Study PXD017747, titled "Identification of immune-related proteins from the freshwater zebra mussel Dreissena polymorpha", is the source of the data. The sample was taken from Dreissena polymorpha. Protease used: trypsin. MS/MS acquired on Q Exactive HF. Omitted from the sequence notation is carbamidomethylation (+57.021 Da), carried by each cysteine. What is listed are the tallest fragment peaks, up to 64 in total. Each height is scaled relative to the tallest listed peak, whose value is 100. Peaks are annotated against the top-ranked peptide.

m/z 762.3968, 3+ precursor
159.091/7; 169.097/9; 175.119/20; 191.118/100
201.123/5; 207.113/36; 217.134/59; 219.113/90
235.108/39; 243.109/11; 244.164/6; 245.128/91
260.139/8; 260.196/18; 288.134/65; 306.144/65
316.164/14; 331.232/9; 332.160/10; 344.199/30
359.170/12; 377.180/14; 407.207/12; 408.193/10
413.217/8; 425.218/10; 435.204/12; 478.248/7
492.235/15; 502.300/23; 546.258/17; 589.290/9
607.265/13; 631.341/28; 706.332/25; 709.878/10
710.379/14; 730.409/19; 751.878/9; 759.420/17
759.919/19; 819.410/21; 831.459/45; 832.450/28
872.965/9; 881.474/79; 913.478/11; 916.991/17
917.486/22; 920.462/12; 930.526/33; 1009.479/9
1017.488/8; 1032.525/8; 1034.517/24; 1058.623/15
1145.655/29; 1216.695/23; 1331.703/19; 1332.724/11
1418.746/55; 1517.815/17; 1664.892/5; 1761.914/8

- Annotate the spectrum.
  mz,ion
260.20,y2
331.23,y3
502.30,y5
631.34,y6
730.41,y7
831.46,y8
930.53,y9
1058.62,y10
1145.66,y11
1216.70,y12
1331.70,y13
1418.75,y14
709.88,y14²⁺
1517.82,y15
759.42,y15²⁺
1664.89,y16
1761.91,y17
881.47,y17²⁺
916.99,y18²⁺
219.11,b2
306.14,b3
872.97,y17-NH3²⁺
288.13,b3-H2O
435.20,b4-H2O
819.41,b16-NH3²⁺
191.12,a2
169.10,int(AP)
201.12,int(VT)
207.11,int(SF-CO)
217.13,int(PF-CO)
235.11,int(SF)
243.11,int(GNA)
245.13,int(PF)
316.16,int(FAP)
344.20,int(PFV)
377.18,int(ASFA)
546.26,int(PFVSD)
710.38,y14²⁺ 13C
759.92,y15²⁺ 13C
917.49,y18²⁺ 13C

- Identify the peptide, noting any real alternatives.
  FASFAPFVSDASKVTVEGNALK
Est. probability: 99%

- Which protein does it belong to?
  Uncharacterized protein (DPMN_118122, A0A9D4JN80), residues 3738 to 3759.

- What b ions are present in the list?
  b2 and b3.